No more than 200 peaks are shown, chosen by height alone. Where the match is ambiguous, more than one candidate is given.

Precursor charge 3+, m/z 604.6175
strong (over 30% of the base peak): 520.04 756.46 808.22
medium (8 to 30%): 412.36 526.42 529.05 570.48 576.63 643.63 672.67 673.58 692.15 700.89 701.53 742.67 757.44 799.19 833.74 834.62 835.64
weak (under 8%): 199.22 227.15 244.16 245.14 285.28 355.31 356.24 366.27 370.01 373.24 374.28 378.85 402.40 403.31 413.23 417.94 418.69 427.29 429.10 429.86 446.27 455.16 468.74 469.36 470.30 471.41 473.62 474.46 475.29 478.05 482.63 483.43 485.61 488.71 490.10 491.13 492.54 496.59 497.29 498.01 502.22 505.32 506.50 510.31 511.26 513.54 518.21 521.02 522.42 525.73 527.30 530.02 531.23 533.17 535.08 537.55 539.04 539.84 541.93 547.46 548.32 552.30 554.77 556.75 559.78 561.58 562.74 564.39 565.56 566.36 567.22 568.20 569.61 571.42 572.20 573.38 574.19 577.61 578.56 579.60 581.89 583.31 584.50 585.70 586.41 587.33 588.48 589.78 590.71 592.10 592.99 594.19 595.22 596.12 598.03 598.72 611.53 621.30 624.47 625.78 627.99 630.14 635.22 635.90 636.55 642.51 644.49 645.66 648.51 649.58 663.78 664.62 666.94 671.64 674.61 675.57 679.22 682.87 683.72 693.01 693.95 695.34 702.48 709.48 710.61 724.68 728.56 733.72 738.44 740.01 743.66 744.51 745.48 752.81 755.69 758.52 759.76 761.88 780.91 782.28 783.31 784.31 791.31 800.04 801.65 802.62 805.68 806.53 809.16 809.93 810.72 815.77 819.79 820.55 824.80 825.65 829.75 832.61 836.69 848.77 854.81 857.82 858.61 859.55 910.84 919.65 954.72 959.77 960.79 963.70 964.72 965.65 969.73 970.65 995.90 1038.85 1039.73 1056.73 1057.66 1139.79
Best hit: M[Oxidation]HNEDIPTGGAFGGPPAK [high, 99%]
Modified residues: oxidation on M1 | Monoisotopic mass: 1810.8308 Da | Precursor mass error: -0.1 ppm | Intensity explained: 36% | Bonds covered: 8 of 17 | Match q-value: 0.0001 | Protein's organism: Selaginella moellendorffii | Neutral mass: 1810.831 Da | Residues the ladder does not order: M1-I6, P7-G9, P15-A17
Fragment ions: 412.36 y4+ | 469.36 y5+ | 526.42 y6+ | 673.58 y7+ | 744.51 y8+ | 801.65 y9+ | 529.05 y12++ | 756.46 b6+ | 535.08 b10++ | 570.48 b11++ | 672.67 b13++ | 700.89 b14++ | 833.74 b17++ | 471.41 y11-H2O++ | 520.04 y12-H2O++ | 576.63 y13-H2O++ | 692.15 b14-H2O++ | 413.23 y4+ M+1 | 470.30 y5+ M+1 | 527.30 y6+ M+1 | 674.61 y7+ M+1 | 745.48 y8+ M+1 | 757.44 b6+ M+1 | 802.62 y9+ M+1

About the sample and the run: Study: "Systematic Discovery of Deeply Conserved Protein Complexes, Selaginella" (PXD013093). Source species: Selaginella moellendorffii. The sample: run type: fraction series; material: green tissue; extract: native protein extract, size exclusion chromatography; fraction: SEC fraction 26. Proteolytic enzyme: trypsin. MS instrument: Orbitrap Fusion Lumos. Fragment tolerance: 0.5 m/z.